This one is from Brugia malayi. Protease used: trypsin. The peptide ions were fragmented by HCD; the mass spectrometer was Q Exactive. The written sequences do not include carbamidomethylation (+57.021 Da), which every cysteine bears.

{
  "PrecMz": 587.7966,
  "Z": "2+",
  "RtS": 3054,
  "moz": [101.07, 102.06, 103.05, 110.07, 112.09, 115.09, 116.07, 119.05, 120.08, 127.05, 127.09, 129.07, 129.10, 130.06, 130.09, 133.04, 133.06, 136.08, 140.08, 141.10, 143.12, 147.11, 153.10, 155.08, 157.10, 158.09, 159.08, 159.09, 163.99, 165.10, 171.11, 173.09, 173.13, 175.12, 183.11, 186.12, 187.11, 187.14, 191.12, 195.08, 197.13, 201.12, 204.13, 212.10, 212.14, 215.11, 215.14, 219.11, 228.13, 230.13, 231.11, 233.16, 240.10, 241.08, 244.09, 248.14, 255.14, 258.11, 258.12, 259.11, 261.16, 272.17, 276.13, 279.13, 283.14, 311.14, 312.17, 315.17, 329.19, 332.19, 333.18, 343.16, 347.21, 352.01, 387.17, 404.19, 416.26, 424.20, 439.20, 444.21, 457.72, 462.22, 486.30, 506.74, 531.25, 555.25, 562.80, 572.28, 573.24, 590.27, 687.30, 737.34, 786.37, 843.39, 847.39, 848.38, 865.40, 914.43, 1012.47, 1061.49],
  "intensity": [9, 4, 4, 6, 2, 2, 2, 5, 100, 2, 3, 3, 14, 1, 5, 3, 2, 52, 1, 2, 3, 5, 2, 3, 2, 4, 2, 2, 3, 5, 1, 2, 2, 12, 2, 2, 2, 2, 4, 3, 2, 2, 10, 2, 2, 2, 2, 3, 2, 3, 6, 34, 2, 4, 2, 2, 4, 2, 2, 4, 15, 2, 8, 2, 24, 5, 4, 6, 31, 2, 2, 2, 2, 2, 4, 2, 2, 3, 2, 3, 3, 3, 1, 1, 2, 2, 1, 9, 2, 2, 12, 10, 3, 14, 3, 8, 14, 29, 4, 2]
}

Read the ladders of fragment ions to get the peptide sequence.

For precursor m/z 587.7966 and charge 2+: neutral mass 1173.579 Da.

y series, read from the C-terminus, beginning at water plus a proton (19.018):
y1 175.12: +156.10 = R
y2 272.17: +97.05 = P
y3 329.19: +57.02 = G
y5 572.28: +243.09 = tentatively D + Q, or E + N, or G + W, order unknown
y6 687.30: +115.02 = D
y7 786.37: +99.07 = V
y8 843.39: +57.02 = G
y9 914.43: +71.04 = A
y10 1061.49: +147.06 = F
From the last y ion up to MH+: 113.10 = L/I

Reading the b ions from the N-terminus, with a proton (1.007) as the start:
b2 261.16: +260.15 = tentatively F + L/I, order unknown
b3 332.19: +71.03 = A

So far the sequence reads LFAGVD<gap 243.09>GPR, with masses in place of the unread parts. L = Leu or Ile.

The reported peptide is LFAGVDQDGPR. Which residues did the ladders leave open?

QD accounts for the 243.09 gap (calc. 243.086).
The whole peptide comes to 1173.578 Da, against 1173.579 measured.

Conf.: almost certain, 99%
Peak labels:
y1+ +R 175.12
y2+ +P 272.17
y3+ +G 329.19
y5+ +QD 572.28
y6+ +D 687.30
y7+ +V 786.37
y8+ +G 843.39
y9+ +A 914.43
y9++ 457.72
y10+ +F 1061.49
y10++ 531.25
b2+ +LF 261.16
b3+ +A 332.19
y1-NH3+ 158.09
y2-NH3+ 255.14
y3-NH3+ 312.17
y5-NH3+ 555.25
a2+ 233.16
int(GP-CO) 127.09
int(AG) 129.07
int(GV-CO) 129.10
int(GP) 155.08
int(GV) 157.10
int(FA-CO) 191.12
int(FA) 219.11
int(AGV) 228.13
int(DQ) 244.09
int(FAG) 276.13
int(VDQ) 343.16
imm Q 101.07
imm R-NH3 112.09
imm F 120.08